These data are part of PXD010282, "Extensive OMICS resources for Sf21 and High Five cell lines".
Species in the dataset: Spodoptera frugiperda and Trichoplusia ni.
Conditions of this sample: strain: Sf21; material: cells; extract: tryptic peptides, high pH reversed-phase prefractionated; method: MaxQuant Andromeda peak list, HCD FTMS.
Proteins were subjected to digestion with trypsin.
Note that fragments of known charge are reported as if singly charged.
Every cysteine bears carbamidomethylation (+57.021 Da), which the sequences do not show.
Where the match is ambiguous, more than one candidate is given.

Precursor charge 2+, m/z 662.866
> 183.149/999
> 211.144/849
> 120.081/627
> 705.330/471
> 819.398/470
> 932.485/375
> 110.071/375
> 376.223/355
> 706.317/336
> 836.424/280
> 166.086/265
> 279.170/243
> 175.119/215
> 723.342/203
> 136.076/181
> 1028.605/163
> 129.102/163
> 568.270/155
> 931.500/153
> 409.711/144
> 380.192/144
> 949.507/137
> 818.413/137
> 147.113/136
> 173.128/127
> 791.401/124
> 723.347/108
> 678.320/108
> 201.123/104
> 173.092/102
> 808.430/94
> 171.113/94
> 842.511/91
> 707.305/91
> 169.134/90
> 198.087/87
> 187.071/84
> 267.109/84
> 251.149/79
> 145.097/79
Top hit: QNTIEHLLPLF
Certainty: 0.99
Modified residues: none
Formula: C62H97N15O17
Intensity explained: 76%
Observed mass: 1323.717 Da
Cleavage: one end was not made by the enzyme
Peak assignments: 183.149 (int(LP-CO)); 211.144 (int(LP)); 120.081 (F immonium); 705.330 (b6-H2O); 819.398 (b7-NH3); 932.485 (b8-NH3); 110.071 (H immonium); 376.223 (y3); 706.317 (b6-NH3); 836.424 (b7); 166.086 (y1); 279.170 (y2); 723.342 (b6); 568.270 (b5-H2O); 931.500 (b8-H2O); 409.711 (b7-H2O^2); 380.192 (int(IEH)); 949.507 (b8); 818.413 (b7-H2O); 808.430 (a7); 267.109 (int(EH)); 251.149 (int(HL))